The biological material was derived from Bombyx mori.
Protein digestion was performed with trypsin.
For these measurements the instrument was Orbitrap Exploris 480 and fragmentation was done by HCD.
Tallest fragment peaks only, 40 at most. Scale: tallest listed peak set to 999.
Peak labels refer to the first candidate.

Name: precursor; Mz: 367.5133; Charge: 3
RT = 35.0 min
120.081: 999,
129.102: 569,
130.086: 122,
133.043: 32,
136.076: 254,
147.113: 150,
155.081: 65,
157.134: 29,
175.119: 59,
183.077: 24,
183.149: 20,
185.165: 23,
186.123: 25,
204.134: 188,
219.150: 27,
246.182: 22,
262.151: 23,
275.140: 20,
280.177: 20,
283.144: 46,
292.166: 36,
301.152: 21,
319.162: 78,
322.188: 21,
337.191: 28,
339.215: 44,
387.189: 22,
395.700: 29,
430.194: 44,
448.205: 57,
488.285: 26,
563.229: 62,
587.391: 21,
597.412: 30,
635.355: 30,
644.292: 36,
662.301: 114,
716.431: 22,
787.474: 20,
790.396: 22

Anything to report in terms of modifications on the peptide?
Yes, this peptide has deamidation on N7.

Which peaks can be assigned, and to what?
147.11: y1 +K
204.13: y2 +G
319.16: y3 +N(deam)
448.21: y4 +E
563.23: y5 +D
662.30: y6 +V
790.40: y7 +K
395.70: y7++
129.10: y1-H2O
130.09: y1-NH3
186.12: y2-H2O
301.15: y3-H2O
430.19: y4-H2O
644.29: y6-H2O
387.19: y7-NH3++
283.14: a2
292.17: int YK
120.08: imm F
136.08: imm Y

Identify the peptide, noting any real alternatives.
1) FYKVDEN(deam)GK - very strong, 99%